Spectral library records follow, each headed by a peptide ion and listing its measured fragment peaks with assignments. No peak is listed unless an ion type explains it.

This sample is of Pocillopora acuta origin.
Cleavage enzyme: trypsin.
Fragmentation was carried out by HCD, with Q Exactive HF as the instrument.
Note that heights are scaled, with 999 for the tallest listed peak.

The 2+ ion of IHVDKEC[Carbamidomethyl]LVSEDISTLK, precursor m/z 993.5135
147.113	179	y1
173.129	58	internal IS-CO
201.124	79	internal IS
209.140	62	internal HV-CO
223.155	115	a2
237.135	66	internal HV
244.130	49	internal DK
251.150	999	b2
260.197	131	y2
332.108	54	internal SED
350.219	562	b3
352.162	75	internal HVD
361.245	144	y3
448.276	288	y4
465.245	221	b4
561.362	257	y5
593.350	113	b5
676.391	116	y6
704.376	122	b6-H2O
713.335	259	b12^2
722.384	161	b6
761.383	54	y13^2
769.880	70	b13^2
770.388	85	b13^2 iso1
804.389	79	b14-H2O^2
854.416	65	a7
854.907	64	b15-H2O^2
868.442	287	y15^2
882.419	123	b7
892.462	471	y8
928.459	84	y16-NH3^2
936.971	352	y16^2
984.507	221	p-H2O^2
991.534	211	y9
995.495	150	b8
1094.561	281	b9
1104.611	98	y10
1181.587	63	b10
1264.651	258	y11
1310.634	49	b11
1375.671	96	y12-H2O
1393.686	327	y12
1425.661	200	b12
1521.779	201	y13
1538.745	99	b13
1636.810	402	y14
1735.883	352	y15
Confidence in the match: confident, 99%

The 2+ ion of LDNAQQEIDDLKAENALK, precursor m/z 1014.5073
147.113	505	y1
186.087	209	internal NA
200.103	200	internal AQ
201.123	312	a2
215.139	308	internal EI-CO
229.118	326	b2
243.134	198	internal EI
244.093	177	internal EN
258.109	202	internal QE
260.198	323	y2
301.114	267	internal DNA
314.146	205	internal NAQ
315.167	204	a3
331.235	178	y3
343.162	569	b3
414.195	692	b4
445.278	361	y4
525.231	356	b5-NH3
542.259	428	b5
574.318	322	y5
645.361	752	y6
653.290	212	b6-NH3
670.316	249	b6
773.463	376	y7
782.327	316	b7-NH3
799.399	472	y14-NH3^2
807.918	201	y14^2
886.546	455	y8
900.469	321	y16^2
957.967	233	y17^2
1001.570	440	y9
1005.998	554	p-NH3^2
1116.591	999	y10
1229.678	769	y11
1237.583	192	b11-H2O
1358.716	983	y12
1468.752	180	y13-H2O
1469.753	581	y13-NH3
1486.771	592	y13
1597.794	371	y14-NH3
1614.814	223	y14
Confidence in the match: fairly confident, 90%

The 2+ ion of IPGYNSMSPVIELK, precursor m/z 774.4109
127.087	39	internal PG-CO
129.102	226	y1-H2O
130.086	133	y1-NH3
136.076	143	Y immonium
147.112	311	y1
155.081	259	internal PG
169.133	22	internal PV-CO
183.149	188	a2
193.097	44	internal GY-CO
197.128	37	internal PV
211.144	108	b2
221.092	26	internal GY
242.186	57	y2-H2O
243.134	85	internal IE
260.197	426	y2
268.165	110	b3
278.114	32	internal YN
284.159	20	internal SPV
310.213	45	internal PVI
318.144	253	internal PGY
356.215	21	internal IEL
371.228	207	y3-H2O
389.239	225	y3
403.233	161	a4
420.154	22	internal NSMS
431.227	52	b4
432.186	201	internal PGYN
439.257	103	internal PVIE
502.323	175	y4
519.218	68	internal PGYNS
545.272	48	b5
552.338	41	internal PVIEL
650.255	43	internal PGYNSM
698.444	375	y6
708.864	85	y13-H2O^2
709.358	149	y13-NH3^2
717.868	999	y13^2
765.401	28	p-H2O^2
765.903	35	p-NH3^2
785.474	345	y7
832.359	91	b8-H2O
850.375	104	b8
916.522	225	y8
1003.550	318	y9
1018.497	41	a10
1028.489	22	b10-H2O
1046.494	390	b10
1117.591	394	y10
1159.573	89	b11
1271.602	30	b12-NH3
1280.663	108	y11
1288.622	122	b12
1320.638	27	y12-NH3
1337.678	367	y12
1434.726	66	y13
Confidence in the match: confident, 99%

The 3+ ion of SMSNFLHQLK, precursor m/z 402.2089
84.045	119	Q-NH3 immonium
84.081	291	K-NH3 immonium
86.097	999	L/I immonium
87.056	70	N immonium
101.071	58	Q immonium
101.108	21	K immonium
104.053	77	M immonium
110.071	184	H immonium
120.081	284	F immonium
129.102	375	y1-H2O
130.086	96	y1-NH3
147.113	177	y1
191.085	208	a2
219.080	33	b2
242.185	22	y2-H2O
260.197	74	y2
349.150	41	internal SNF
370.244	21	y3-H2O
371.234	31	y3-NH3
379.208	77	internal LHQ
388.252	32	y3
393.238	32	y6^2
398.220	24	internal FLH
492.294	36	internal LHQL
493.776	39	y8^2
525.317	108	y4
638.398	70	y5
785.464	63	y6
Confidence in the match: confident, 99%

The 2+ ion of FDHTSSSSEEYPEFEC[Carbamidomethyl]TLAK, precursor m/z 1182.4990
218.149	166	y2
227.101	75	internal PE
239.114	134	internal HT
253.093	56	internal DH
331.234	98	y3
374.169	54	internal PEF
382.149	158	b3-H2O
400.161	413	b3
432.283	93	y4
473.214	72	a4
483.193	94	b4-H2O
501.210	283	b4
503.210	161	internal PEFE
570.230	175	b5-H2O
588.240	119	b5
592.313	265	y5
657.255	133	b6-H2O
675.266	104	b6
721.355	178	y6
744.291	100	b7-H2O
762.304	73	b7
764.293	64	internal PEFEC[Carbamidomethyl]T
831.326	99	b8-H2O
849.345	80	b8
868.423	191	y7
960.372	111	b9-H2O
978.373	138	b9
997.461	60	y8
1008.387	90	b17-H2O^2
1042.447	142	y18-H2O^2
1051.457	200	y18^2
1079.425	59	a10
1089.407	128	b10-H2O
1094.518	999	y9
1107.417	377	b10
1109.446	57	b19^2
1173.505	249	p-H2O^2
1252.463	201	b11-H2O
1257.580	339	y10
1270.485	603	b11
1386.620	181	y11
1496.574	79	b13
1515.664	137	y12
1602.699	200	y13
1643.643	56	b14
1689.736	203	y14
1754.702	55	b15-H2O
1758.735	45	y15-H2O
1772.693	76	b15
1776.758	208	y15
1845.760	55	y16-H2O
1863.805	287	y16
1947.802	89	y17-NH3
1964.853	222	y17
Confidence in the match: confident, 99%

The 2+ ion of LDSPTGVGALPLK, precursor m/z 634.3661
88.040	115	D immonium
129.102	999	y1-H2O
130.087	366	y1-NH3
147.113	782	y1
201.123	974	a2
228.134	88	internal VGA
229.118	746	b2
260.196	282	y2
316.152	118	b3
355.199	91	internal PTGV
357.249	926	y3
470.336	169	y4
476.794	399	y10^2
511.308	159	y11-H2O^2
520.309	126	y11^2
598.392	588	y6
754.486	471	y8
855.533	389	y9
952.584	350	y10
1039.623	218	y11
Confidence in the match: confident, 99%